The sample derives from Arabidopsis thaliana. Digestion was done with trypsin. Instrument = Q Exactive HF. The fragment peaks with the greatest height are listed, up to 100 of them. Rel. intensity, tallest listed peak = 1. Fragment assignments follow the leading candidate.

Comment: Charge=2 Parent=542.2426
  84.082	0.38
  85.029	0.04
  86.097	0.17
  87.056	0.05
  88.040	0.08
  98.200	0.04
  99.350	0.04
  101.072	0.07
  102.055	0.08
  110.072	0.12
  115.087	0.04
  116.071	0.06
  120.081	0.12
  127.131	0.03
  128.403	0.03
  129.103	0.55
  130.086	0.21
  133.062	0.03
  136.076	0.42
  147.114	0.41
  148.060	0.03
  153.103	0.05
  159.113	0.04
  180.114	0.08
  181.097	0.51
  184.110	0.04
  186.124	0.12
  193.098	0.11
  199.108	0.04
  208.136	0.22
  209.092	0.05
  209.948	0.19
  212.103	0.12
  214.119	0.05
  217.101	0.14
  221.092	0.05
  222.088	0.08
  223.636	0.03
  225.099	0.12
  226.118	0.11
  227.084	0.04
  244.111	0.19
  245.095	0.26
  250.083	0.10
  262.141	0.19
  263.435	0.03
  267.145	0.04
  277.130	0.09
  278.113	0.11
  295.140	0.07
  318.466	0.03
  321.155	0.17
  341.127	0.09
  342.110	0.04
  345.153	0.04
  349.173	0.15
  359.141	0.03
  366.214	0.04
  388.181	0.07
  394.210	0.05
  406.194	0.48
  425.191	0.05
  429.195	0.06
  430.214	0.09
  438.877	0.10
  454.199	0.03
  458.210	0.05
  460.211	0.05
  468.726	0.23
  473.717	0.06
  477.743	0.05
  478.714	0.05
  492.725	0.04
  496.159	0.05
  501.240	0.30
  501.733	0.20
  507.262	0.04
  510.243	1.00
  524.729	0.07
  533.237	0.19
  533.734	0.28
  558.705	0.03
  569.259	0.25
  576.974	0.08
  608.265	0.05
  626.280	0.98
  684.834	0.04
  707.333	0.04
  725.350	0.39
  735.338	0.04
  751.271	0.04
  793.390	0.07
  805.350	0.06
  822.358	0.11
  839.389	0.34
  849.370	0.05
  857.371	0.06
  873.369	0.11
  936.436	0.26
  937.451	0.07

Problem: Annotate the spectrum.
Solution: {"147.114": "y1+", "262.141": "y2+", "349.173": "y3+", "406.194": "y4+", "569.259": "y5+", "626.280": "y6+", "725.350": "y7+", "839.389": "y8+", "936.436": "y9+", "468.726": "y9++", "245.095": "b2+", "359.141": "b3+", "458.210": "b4+", "822.358": "b8+", "129.103": "y1-H2O+", "130.086": "y1-NH3+", "388.181": "y4-H2O+", "608.265": "y6-H2O+", "707.333": "y7-H2O+", "460.211": "y9-NH3++", "181.097": "b2-CH4SO+", "227.084": "b2-H2O+", "295.140": "b3-CH4SO+", "341.127": "b3-H2O+", "342.110": "b3-NH3+", "394.210": "b4-CH4SO+", "217.101": "a2+", "430.214": "a4+", "510.243": "prec-CH4SO++", "533.237": "prec-H2O++", "533.734": "prec-NH3++", "184.110": "PN-CO internal", "186.124": "NV-CO internal", "193.098": "GY-CO internal", "212.103": "PN internal", "214.119": "NV internal", "221.092": "GY internal", "278.113": "GYG internal", "84.082": "imm K-NH3", "87.056": "imm N", "88.040": "imm D", "136.076": "imm Y"}

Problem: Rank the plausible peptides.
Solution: M[Oxidation]PNVGYGSDK
Certainty: near certain

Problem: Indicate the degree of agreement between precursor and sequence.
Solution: With a calculated m/z of 542.2424, the error comes to +0.4 ppm.

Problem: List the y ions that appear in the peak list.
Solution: y1, y2, y3, y4, y5, y6, y7, y8 and y9.

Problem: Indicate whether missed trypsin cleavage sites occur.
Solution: No.